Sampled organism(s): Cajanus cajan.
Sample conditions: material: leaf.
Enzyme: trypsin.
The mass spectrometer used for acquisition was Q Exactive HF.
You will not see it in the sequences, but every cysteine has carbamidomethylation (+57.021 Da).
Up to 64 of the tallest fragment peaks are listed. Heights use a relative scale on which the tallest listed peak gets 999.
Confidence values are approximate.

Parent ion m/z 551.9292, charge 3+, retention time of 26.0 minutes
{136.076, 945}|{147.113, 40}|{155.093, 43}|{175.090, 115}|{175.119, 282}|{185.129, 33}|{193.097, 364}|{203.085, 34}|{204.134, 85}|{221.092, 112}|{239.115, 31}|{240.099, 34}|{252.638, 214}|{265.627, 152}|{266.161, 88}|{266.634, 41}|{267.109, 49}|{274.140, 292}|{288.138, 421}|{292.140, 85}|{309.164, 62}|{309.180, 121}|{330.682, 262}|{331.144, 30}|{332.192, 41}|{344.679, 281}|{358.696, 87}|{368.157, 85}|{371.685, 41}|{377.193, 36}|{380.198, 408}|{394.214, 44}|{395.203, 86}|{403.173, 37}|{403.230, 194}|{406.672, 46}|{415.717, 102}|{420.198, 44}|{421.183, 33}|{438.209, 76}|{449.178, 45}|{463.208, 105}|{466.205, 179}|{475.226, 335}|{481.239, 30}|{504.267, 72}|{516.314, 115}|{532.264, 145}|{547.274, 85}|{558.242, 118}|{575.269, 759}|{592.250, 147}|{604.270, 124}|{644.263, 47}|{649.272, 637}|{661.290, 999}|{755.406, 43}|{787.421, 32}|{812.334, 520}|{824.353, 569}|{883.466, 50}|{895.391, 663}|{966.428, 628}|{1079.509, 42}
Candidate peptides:
* HK(+43.01)EHIAAYGEGNER | 0.65
* (+43.01)-HKEHIAAYGEGNER | 0.20
Assignments for the leading candidate:
imm(Y) 136.076
y1 175.119
IA internal 185.129
YG-CO internal 193.097
YG internal 221.092
EH-CO internal 239.115
EH internal 267.109
b4++ 288.138
b2-NH3 292.140
b2 309.164
b5++ 344.679
b6-NH3++ 371.685
b6++ 380.198
b7++ 415.717
b3-H2O 420.198
b3-NH3 421.183
b3 438.209
y4 475.226
a4 547.274
b4-NH3 558.242
b4 575.269
y5 604.270
y6-NH3 644.263
y6 661.290
y7 824.353
y8 895.391
y9 966.428
y10 1079.509